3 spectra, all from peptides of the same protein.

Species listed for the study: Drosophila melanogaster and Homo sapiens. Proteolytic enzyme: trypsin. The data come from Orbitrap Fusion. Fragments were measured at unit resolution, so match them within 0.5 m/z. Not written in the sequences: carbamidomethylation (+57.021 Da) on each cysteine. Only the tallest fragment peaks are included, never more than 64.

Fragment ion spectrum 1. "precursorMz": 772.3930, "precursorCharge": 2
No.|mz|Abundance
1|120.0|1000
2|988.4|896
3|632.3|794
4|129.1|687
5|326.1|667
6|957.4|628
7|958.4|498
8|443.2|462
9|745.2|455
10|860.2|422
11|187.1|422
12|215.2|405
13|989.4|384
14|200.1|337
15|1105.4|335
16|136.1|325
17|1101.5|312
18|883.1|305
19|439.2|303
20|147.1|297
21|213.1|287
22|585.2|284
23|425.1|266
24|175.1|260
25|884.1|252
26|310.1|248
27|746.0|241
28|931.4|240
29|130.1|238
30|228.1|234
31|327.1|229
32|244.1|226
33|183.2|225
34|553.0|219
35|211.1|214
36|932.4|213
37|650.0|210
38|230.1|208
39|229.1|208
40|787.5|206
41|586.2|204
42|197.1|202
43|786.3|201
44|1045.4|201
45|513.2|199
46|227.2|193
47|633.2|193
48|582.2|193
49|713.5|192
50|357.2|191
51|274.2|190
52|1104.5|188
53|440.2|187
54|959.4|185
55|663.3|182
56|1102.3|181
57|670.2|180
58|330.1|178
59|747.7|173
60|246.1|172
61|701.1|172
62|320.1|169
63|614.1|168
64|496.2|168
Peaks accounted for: 175.1 [y1] | 632.3 [y5] | 745.2 [y6] | 860.2 [y7] | 931.4 [y8] | 988.4 [y9] | 1101.5 [y10] | 215.2 [b2] | 443.2 [b4] | 197.1 [b2-H2O] | 310.1 [b3-H2O] | 425.1 [b4-H2O] | 187.1 [a2] | 585.2 [a6] | 633.2 [y5 M+1] | 746.0 [y6 M+1] | 989.4 [y9 M+1] | 1102.3 [y10 M+1]
Sequence: LTLDLGADLPEACR
Probability: 0.99
Also possible: none

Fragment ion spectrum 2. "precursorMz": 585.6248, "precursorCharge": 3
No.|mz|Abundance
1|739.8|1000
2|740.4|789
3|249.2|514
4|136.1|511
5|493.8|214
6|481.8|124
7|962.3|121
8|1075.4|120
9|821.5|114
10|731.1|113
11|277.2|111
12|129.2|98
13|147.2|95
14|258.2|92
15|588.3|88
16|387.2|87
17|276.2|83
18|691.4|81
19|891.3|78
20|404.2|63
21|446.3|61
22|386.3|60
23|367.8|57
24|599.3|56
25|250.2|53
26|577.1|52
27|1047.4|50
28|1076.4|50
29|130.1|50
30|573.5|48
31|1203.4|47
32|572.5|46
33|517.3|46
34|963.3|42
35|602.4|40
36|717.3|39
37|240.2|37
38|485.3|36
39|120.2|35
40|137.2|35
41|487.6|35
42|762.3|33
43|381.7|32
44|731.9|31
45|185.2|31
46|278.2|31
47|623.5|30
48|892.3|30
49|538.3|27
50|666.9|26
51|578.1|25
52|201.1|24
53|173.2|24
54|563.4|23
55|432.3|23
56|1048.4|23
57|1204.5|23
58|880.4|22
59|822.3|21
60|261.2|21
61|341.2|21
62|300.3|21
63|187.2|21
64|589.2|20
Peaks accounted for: 147.2 [y1] | 276.2 [y2] | 404.2 [y3] | 517.3 [y4] | 588.3 [y5] | 717.3 [y6] | 691.4 [y11^2] | 739.8 [y12^2] | 493.8 [y12^3] | 821.5 [y13^2] | 277.2 [b2] | 129.2 [y1-H2O] | 258.2 [y2-H2O] | 386.3 [y3-H2O] | 387.2 [y3-NH3] | 731.1 [y12-H2O^2] | 249.2 [a2] | 136.1 [Imm-Y] | 589.2 [y5 M+1]
Sequence: IYPSREEYEAIQEK
Probability: 0.99
Also possible: none

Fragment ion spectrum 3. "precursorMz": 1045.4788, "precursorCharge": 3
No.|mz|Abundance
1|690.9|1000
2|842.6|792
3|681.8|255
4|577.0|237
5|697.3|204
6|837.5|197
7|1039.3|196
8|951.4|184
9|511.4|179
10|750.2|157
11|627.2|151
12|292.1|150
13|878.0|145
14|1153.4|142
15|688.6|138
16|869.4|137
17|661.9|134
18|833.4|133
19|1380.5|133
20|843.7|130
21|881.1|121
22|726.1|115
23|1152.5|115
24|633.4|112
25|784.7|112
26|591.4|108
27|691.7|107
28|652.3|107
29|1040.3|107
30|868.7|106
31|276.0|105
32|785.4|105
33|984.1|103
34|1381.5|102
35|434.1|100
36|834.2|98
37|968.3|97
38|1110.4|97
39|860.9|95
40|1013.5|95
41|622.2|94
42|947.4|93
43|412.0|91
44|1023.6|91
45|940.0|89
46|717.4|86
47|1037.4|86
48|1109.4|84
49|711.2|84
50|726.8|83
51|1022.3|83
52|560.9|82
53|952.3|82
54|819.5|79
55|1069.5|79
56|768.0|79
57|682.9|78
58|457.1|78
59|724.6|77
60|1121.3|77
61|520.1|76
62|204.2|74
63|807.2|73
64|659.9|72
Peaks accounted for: 434.1 [y4] | 622.2 [y6] | 837.5 [y9] | 951.4 [y10] | 1022.3 [y11] | 1109.4 [y12] | 1380.5 [y15] | 690.9 [y15^2] | 204.2 [b4^2] | 652.3 [b7] | 968.3 [b11] | 1039.3 [b12] | 520.1 [b12^2] | 1152.5 [b13] | 577.0 [b13^2] | 627.2 [b14^2] | 807.2 [b18^2] | 842.6 [b19^2] | 878.0 [b20^2] | 1013.5 [b23^2] | 833.4 [b19-H2O^2] | 711.2 [a8] | 276.0 [y2 or b6^2] | 750.2 [y8 or b17^2] | 952.3 [y10 M+1] | 1040.3 [b12 M+1] | 1381.5 [y15 M+1]
Sequence: DPGHSGTSAASAITSASNAAPSSSANSGASTSATR
Probability: 0.99
Also possible: none

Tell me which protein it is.
E3 ubiquitin-protein ligase RING1 (Sce, Q9VB08, Drosophila melanogaster).

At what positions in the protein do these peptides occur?
IYPSREEYEAIQEK (108-121), DPGHSGTSAASAITSASNAAPSSSANSGASTSATR (218-252), LTLDLGADLPEACR (375-388).

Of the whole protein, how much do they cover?
14% (63 of 435 residues).